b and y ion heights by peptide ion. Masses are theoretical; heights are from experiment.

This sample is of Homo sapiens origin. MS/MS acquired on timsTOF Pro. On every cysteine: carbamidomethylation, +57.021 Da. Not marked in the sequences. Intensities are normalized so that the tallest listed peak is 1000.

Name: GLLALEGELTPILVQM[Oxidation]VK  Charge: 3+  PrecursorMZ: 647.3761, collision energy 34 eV
246.181|305 = y2
284.197|624 = b3
355.234|241 = b4
393.217|397 = y3
468.318|213 = b5
472.286|404 = y8++
521.275|206 = y4
522.810|596 = y9++
597.361|85 = b6
620.344|546 = y5
654.382|383 = b7
733.428|539 = y6
783.425|376 = b8
846.512|78 = y7
896.509|199 = b9
943.565|1000 = y8
997.556|291 = b10
1044.612|170 = y9
1157.696|213 = y10
1343.760|440 = y12

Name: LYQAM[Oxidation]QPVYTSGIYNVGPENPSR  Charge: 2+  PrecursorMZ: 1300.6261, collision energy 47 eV
405.213|1000 = b3
751.344|943 = b6
756.363|698 = y7
1302.644|849 = y12
1653.787|189 = y15

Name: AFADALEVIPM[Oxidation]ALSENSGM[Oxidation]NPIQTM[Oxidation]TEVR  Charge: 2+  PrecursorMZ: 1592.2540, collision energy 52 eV
274.187|1000 = y2
504.278|255 = y4
589.298|373 = b6
718.341|323 = b7
752.361|412 = y6
817.409|951 = b8
880.419|98 = y7
930.493|716 = b9
1027.546|363 = b10
1090.556|98 = y9
1245.618|588 = b12
1351.634|245 = y11
1408.656|353 = y12
1495.688|235 = y13

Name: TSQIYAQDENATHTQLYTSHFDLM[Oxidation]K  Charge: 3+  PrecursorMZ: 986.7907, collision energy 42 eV
317.146|571 = b3
403.697|452 = y6++
407.232|282 = y3
430.230|1000 = b4
497.737|390 = y8++
522.259|158 = y4
593.293|311 = b5
635.810|339 = y10++
664.330|316 = b6
669.328|136 = y5
750.364|266 = y12++
792.389|198 = b7
806.387|130 = y6
818.893|56 = y13++
844.879|271 = b15++
869.417|85 = y14++
893.419|316 = y7
904.935|418 = y15++
907.416|232 = b8
961.957|356 = y16++
994.466|119 = y8
1026.478|249 = y17++
1036.458|237 = b9
1076.993|446 = b19++
1083.992|266 = y18++
1148.021|316 = y19++
1150.501|237 = b10
1183.540|356 = y20++
1265.071|582 = y21++
1276.570|644 = b22++
1321.613|339 = y22++
1322.586|282 = b12
1333.112|56 = b23++
1385.642|141 = y23++

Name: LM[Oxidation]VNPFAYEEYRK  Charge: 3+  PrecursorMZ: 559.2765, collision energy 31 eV
261.127|186 = b2
360.195|178 = b3
444.217|365 = y6++
466.277|1000 = y3
474.238|602 = b4
571.291|542 = b5
595.320|652 = y4
601.796|576 = y9++
708.351|347 = y11++
718.359|475 = b6
724.362|534 = y5
765.358|322 = b12++
789.396|331 = b7
887.426|331 = y6
958.463|212 = y7
1105.531|178 = y8
1202.584|356 = y9

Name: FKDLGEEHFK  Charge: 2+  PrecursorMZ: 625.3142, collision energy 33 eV
276.171|322 = b2
294.181|495 = y2
391.198|378 = b3
431.240|477 = y3
504.282|113 = b4
560.283|438 = y4
561.303|269 = b5
689.325|35 = y5
690.346|117 = b6
746.347|1000 = y6
819.388|35 = b7
859.431|435 = y7
956.447|396 = b8
974.458|866 = y8
1102.553|35 = y9
1103.516|42 = b9

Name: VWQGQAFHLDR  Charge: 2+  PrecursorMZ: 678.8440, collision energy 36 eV
286.155|396 = b2
290.146|354 = y2
403.230|453 = y3
414.214|208 = b3
471.235|292 = b4
540.289|750 = y4
599.294|276 = b5
670.331|271 = b6
687.357|484 = y5
758.394|724 = y6
886.453|537 = y7
943.474|1000 = y8
954.458|240 = b8
1067.542|52 = b9
1071.533|656 = y9
1182.569|224 = b10
1257.612|198 = y10

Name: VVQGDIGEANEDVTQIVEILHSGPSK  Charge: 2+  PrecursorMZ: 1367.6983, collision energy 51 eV
388.219|887 = y4
475.251|161 = y5
612.310|371 = y6
725.394|807 = y7
869.436|419 = b9
1066.589|1000 = y10
1307.732|339 = y12

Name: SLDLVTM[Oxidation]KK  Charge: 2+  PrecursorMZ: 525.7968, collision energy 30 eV
201.123|250 = b2
275.208|250 = y2
316.150|469 = b3
422.243|152 = y3
429.234|180 = b4
523.291|1000 = y4
528.303|203 = b5
622.359|766 = y5
735.443|348 = y6
850.470|562 = y7
963.554|195 = y8

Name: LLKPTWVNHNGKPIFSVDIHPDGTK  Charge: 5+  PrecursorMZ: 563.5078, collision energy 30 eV
305.182|596 = y3
327.664|636 = y6++
355.270|101 = b3
370.229|444 = b6++
420.209|990 = y4
491.254|677 = y9++
517.262|1000 = y5
534.770|717 = y10++
553.371|364 = b5
608.304|737 = y11++
654.321|576 = y6
713.372|838 = y13++
767.405|131 = y7
777.420|394 = y14++
882.432|434 = y8
981.500|222 = y9
1068.532|111 = y10
1328.684|545 = y12

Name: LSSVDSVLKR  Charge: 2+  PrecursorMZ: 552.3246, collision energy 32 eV
303.214|274 = y2
416.298|389 = y3
515.366|479 = y4
602.398|1000 = y5
717.425|905 = y6
801.435|153 = b8
816.494|363 = y7
903.526|826 = y8
990.558|521 = y9